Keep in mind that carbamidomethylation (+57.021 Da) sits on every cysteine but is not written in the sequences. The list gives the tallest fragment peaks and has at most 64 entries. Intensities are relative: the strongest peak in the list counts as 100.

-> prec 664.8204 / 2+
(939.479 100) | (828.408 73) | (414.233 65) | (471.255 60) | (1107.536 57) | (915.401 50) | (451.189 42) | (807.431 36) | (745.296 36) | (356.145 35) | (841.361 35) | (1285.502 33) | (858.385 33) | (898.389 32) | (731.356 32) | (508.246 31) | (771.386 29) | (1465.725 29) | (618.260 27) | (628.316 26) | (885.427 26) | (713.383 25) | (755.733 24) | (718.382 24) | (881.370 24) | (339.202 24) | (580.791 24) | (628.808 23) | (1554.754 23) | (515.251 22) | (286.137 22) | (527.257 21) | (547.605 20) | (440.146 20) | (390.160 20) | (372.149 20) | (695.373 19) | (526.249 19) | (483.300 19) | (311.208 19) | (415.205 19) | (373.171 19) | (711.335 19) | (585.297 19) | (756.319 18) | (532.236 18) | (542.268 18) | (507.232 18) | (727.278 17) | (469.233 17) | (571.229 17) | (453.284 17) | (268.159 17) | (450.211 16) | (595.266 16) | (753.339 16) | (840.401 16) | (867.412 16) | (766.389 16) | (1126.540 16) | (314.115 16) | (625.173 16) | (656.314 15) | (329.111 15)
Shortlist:
1. SNTSPEELGPLAN, 0.85
Elemental formula: C55H89N15O23
Precursor mass error: +0.5 ppm
Explained intensity: 36%
Bonds covered: 5 of 12
From protein: Talin-1 (TLN1, Q9Y490)
Organism: Homo sapiens
Measured neutral mass: 1327.626 Da
Order not shown by the fragments: S1-S4, P5-E6, P10-N13
Fragment annotation: y9 at 939.479 | y4 at 414.233 | y5 at 471.255 | b11-H2O at 1107.536 | b9 at 915.401 | b7 at 745.296 | internal PEE at 356.145 | b8-NH3 at 841.361 | b8 at 858.385 | y7 at 713.383 | internal GPLA at 339.202 | internal TSP at 286.137 | b4 at 390.160 | b4-H2O at 372.149 | y7-H2O at 695.373 | internal PEELG at 526.249

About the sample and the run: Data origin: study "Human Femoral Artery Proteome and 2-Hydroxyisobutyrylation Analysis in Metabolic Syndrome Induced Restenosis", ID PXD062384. Sampled organism(s): Homo sapiens. Digestion of the proteins employed trypsin. The mass spectrometer used for acquisition was timsTOF Pro. The peak lists were processed by MaxQuant, which moves fragments of known charge to their 1+ m/z.